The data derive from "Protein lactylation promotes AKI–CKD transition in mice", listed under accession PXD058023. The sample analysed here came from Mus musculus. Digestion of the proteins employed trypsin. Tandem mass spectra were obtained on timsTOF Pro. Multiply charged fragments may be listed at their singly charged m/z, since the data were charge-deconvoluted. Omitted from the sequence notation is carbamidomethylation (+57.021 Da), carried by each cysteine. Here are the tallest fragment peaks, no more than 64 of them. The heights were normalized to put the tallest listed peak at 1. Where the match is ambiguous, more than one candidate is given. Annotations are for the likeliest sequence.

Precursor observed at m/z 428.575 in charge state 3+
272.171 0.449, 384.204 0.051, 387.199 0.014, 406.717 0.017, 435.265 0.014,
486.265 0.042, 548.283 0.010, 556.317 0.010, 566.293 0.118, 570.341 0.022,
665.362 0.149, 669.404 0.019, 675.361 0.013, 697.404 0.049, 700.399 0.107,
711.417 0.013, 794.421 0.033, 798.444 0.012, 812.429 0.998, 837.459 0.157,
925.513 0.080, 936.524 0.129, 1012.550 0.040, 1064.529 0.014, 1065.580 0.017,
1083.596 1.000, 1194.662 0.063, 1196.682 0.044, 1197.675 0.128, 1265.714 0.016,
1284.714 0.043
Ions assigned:
| m/z | ion |
|---|---|
| 272.171 | y(2) |
| 384.204 | FVH internal |
| 387.199 | y(3) |
| 486.265 | y(4) |
| 566.293 | HK[+86.0368]VD internal |
| 700.399 | y(5) |
| 798.444 | b(6) |
| 837.459 | y(6) |
| 936.524 | y(7) |
| 1012.550 | b(8) |
| 1065.580 | y(8)-H2O |
| 1083.596 | y(8) |
| 1196.682 | y(9) |
Best match: SLFVHK[+86.0368]VDPR, probability 0.90
Monoisotopic mass: 1282.7034 Da
Matched intensity: 56%
Bonds covered: 8 of 9
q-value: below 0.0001
Source protein: Protein NipSnap homolog 1 (Nipsnap1, O55125)
Precursor neutral mass: 1282.703 Da
Residues the ladder does not order: P9-R10